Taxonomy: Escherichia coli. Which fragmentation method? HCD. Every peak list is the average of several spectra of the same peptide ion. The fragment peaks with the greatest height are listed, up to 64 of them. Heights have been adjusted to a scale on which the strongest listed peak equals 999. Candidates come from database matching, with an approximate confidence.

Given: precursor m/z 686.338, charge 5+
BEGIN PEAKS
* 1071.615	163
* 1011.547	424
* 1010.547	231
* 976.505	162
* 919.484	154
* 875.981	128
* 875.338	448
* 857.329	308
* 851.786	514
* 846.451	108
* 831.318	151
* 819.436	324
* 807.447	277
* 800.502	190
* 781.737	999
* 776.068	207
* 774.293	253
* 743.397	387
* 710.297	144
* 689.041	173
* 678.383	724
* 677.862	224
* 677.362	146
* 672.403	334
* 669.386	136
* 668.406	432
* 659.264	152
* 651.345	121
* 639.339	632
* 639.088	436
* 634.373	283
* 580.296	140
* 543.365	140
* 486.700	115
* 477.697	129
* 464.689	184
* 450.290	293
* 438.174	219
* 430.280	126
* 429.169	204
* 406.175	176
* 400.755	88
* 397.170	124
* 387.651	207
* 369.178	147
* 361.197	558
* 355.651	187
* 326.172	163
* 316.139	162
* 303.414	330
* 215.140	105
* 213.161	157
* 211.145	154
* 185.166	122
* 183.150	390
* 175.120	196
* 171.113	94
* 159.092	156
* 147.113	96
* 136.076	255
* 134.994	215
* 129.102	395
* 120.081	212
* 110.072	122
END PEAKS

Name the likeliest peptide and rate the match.
1) M(ox)AM(ox)HGVDTPIDYLNSHGTSTPVGDVKELAAIR | 0.99

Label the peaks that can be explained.
immonium H 110.072, immonium Y 136.076, y1 175.120, int. PI-CO 183.150, int. PI 211.145, int. PID 326.172, int. PVGD 369.178, b7++ 387.651, y7++ 400.755, b8-H2O++ 429.169, y4 430.280, b8++ 438.174, y8++ 450.290, b9-H2O++ 477.697, b9++ 486.700, y5 543.365, y12++ 634.373, y19+++ 651.345, b6 659.264, y6 672.403, y20+++ 689.041, b7-CH4SO 710.297, y21+++ 743.397, b7 774.293, y22+++ 781.737, y7 800.502, y16++ 807.447, y23+++ 819.436, y24+++ 851.786, b8-H2O 857.329, b8 875.338, y17++ 875.981, y18++ 919.484, y19++ 976.505, y10 1071.615

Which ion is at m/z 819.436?
m/z 819.436 is y23+++: the last 23 residues (IDYLNSHGTSTPVGDVKELAAIR), charge 3+.

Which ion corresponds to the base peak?
The annotation at m/z 781.737 is y22+++, which stands for the last 22 residues (DYLNSHGTSTPVGDVKELAAIR), charge 3+.

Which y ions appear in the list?
y1, y4, y5, y6, y7, y8, y10, y12, y16, y17, y18, y19, y20, y21, y22, y23 and y24.